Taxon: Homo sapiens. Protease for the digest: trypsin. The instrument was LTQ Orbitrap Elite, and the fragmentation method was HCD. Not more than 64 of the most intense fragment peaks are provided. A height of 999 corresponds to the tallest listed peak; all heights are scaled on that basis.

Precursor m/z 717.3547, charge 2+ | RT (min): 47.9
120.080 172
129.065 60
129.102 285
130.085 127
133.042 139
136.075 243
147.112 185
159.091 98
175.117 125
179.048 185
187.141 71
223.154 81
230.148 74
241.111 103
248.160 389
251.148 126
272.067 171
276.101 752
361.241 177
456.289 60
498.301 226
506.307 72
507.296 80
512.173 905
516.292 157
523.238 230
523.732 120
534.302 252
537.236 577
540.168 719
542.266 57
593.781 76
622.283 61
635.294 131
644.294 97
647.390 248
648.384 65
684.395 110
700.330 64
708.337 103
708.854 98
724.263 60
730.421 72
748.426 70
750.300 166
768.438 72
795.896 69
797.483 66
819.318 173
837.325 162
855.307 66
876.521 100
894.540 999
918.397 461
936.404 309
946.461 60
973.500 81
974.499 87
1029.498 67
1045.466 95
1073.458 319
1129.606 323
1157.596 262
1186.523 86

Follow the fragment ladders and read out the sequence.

A precursor at m/z 717.3547 with charge 2+ means a neutral mass of 1432.695 Da.

The y series is read from the C-terminus and starts from water plus a proton (19.018):
y1 147.112: +128.094 = K
y2 248.160: +101.048 = T
y3 361.241: +113.081 = L/I
y4 498.301: +137.060 = H
y? 684.395: +186.094 = a gap, perhaps W, or S + V
y? 797.483: +113.088 = L/I
y? 894.540: +97.057 = P
Gap from the last y ion to MH+: 539.16 = residues not identified by this step

b series, N-terminal end first, starting from the mass of a proton (1.007):
b? 272.067: +271.060 = residues not identified by this step
b? 540.168: +268.101 = a gap, perhaps H + M
b? 750.300: +210.132 = a gap, perhaps L/I + P
b? 837.325: +87.025 = S
b? 936.404: +99.079 = V
b? 1073.458: +137.054 = H
b? 1186.523: +113.065 = L/I
Last b -> MH+ - H2O (whole peptide): 229.17 = residues not identified by this step

Result: [271.060 Da][268.101 Da]PLSVHLTK, incomplete where a mass is shown. Leu and Ile weigh the same, so both are written L.

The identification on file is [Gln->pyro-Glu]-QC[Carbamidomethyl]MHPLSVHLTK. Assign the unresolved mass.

- [Gln->pyro-Glu]-QC[Carbamidomethyl]: calculated 271.063, observed 271.060
- MH: calculated 268.099, observed 268.101
Total: 1432.696 Da calculated, 1432.695 Da from the precursor.

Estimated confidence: secure, 99%
Annotation: y1+ 147.112; y2+ 248.160; y3+ 361.241; y4+ 498.301; y6+ 684.395; y7+ 797.483; y8+ 894.540; y9++ 516.292; b2+ 272.067; b4+ 540.168; b6+ 750.300; b7+ 837.325; b8+ 936.404; b9+ 1073.458; b9++ 537.236; b10+ 1186.523; b10++ 593.781; b11++ 644.294; y1-H2O+ 129.102; y1-NH3+ 130.085; y2-H2O+ 230.148; y8-H2O+ 876.521; y9-H2O++ 507.296; b7-H2O+ 819.318; b8-H2O+ 918.397; b11-H2O++ 635.294; a4+ 512.173; a9+ 1045.466; p-H2O++ 708.337; p-NH3++ 708.854; int. HL-CO 223.154; int. HL 251.148; int. PLSVH 534.302; Imm-C(cam) 133.042